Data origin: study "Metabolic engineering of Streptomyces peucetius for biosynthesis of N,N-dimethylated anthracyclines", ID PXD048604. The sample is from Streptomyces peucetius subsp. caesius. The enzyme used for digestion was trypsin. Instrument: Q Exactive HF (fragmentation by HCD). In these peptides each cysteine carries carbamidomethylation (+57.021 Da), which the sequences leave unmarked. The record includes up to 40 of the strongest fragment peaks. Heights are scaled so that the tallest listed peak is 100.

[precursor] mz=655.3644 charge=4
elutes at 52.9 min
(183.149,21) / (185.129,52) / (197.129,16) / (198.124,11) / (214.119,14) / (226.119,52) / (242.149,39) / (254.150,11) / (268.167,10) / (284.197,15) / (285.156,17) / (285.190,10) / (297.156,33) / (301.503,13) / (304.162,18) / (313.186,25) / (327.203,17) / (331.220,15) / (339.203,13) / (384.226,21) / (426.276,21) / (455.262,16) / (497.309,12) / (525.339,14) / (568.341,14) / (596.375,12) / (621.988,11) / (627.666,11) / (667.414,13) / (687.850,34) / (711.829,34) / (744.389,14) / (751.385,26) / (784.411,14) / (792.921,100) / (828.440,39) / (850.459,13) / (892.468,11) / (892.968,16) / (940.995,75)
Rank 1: ALVAAVAAAPQAPLSQAEILSGEERR
Estimated probability: 99%
Alternatives: nothing close
Elemental formula: C113H192N34O37; Precursor error: +3.7 ppm; Share of listed intensity explained: 66%; Cleavages seen: 12 of 25; Observed mass: 2617.428 Da; Order not fixed by the main ion series: A1-L2, A4-V6, S15-E24
Assigned peaks: 792.921 (y14++), 940.995 (y17++), 226.119 (int(PQ)), 185.129 (b2), 828.440 (y15++), 242.149 (int(VAA)), 687.850 (y12++), 297.156 (int(APQ)), 313.186 (int(AAVA)), 892.968 (y16++ iso1), 284.197 (b3), 331.220 (y2), 525.339 (b6), 744.389 (y13++), 784.411 (y14-NH3++), 214.119 (int(AAA)), 667.414 (b8), 596.375 (b7), 198.124 (int(PQ-CO)), 892.468 (y16++), 627.666 (y17+++)